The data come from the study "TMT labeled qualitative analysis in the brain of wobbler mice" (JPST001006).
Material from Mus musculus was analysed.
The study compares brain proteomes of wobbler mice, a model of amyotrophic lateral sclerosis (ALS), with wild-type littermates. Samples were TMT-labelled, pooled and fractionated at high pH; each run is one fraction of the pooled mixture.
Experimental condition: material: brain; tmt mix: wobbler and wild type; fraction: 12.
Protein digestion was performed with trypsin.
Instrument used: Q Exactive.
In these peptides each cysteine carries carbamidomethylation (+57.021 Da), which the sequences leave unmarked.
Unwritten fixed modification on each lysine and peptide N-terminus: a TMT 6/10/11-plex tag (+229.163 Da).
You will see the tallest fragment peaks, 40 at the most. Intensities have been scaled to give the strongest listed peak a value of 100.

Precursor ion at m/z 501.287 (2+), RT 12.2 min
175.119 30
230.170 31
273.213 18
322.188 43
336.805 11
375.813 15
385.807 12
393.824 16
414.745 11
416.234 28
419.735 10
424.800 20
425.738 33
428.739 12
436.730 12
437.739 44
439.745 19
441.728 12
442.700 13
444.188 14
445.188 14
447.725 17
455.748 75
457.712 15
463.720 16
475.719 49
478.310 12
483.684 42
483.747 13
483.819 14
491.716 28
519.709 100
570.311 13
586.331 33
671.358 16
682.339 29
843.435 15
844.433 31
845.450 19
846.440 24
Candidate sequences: {"GEPGTVGR": "90%"}
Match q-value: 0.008
Measured neutral mass: 1000.559 Da
Stretches of unproven order: G1-E2, P3-G4, V6-G7
Ion assignments:
- y1, 175.119
- y6, 586.331
- b2, 416.234
- b4, 570.311
- b5, 671.358
- cleaved tag, 230.170